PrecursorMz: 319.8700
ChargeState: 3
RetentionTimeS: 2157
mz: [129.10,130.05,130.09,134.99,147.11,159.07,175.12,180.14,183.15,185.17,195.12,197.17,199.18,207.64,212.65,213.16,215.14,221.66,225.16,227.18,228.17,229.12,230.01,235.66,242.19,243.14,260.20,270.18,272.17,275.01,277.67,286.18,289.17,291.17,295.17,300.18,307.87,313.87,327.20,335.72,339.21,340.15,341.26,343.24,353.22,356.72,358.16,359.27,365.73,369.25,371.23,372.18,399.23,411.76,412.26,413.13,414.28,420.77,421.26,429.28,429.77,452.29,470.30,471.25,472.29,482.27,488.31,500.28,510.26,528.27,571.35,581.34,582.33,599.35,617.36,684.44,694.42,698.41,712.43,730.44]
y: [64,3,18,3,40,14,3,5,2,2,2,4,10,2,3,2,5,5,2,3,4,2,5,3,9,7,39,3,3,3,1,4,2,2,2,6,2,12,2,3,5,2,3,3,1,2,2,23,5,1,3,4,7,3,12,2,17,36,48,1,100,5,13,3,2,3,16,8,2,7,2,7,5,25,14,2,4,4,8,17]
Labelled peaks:
m/z 429.77: y7²⁺
m/z 129.10: y1-H2O
m/z 421.26: y7-NH3²⁺
m/z 147.11: y1
m/z 260.20: y2
m/z 420.77: y7-H2O²⁺
m/z 599.35: b5
m/z 359.27: y3
m/z 130.09: y1-NH3
m/z 730.44: y6
m/z 488.31: y4
m/z 617.36: y5
m/z 470.30: b4
m/z 313.87: p-H2O³⁺
m/z 242.19: y2-H2O
m/z 500.28: internal KLEQ[Deamidated]
m/z 712.43: y6-H2O
m/z 581.34: b5-H2O
m/z 243.14: internal LE
m/z 300.18: b5²⁺
m/z 365.73: y6²⁺
m/z 452.29: b4-H2O
m/z 180.14: y3²⁺
m/z 215.14: internal LE-CO
m/z 228.17: b2
m/z 698.41: b6
m/z 372.18: internal LEQ[Deamidated]
m/z 471.25: internal LEQ[Deamidated]V
m/z 235.66: b4²⁺
m/z 371.23: internal KLE
m/z 341.26: b3
m/z 229.12: internal Q[Deamidated]V
m/z 356.72: y6-H2O²⁺
m/z 571.35: a5
m/z 213.16: internal VL
m/z 185.17: internal VL-CO
m/z 358.16: internal EQ[Deamidated]V
m/z 291.17: b5-H2O²⁺
m/z 353.22: internal KLE-H2O
Best hit: VKLEQ[Deamidated]VLK [99%]
Calculated mass: 956.5906 Da | Precursor mass error: -2.6 ppm | Bonds covered: 7 of 7 | From protein: Tetratricopeptide repeat protein 7A (TTC7A, Q9ULT0) | Organism: Homo sapiens

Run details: Derived from Homo sapiens. Protease: trypsin. The method of fragmentation was HCD.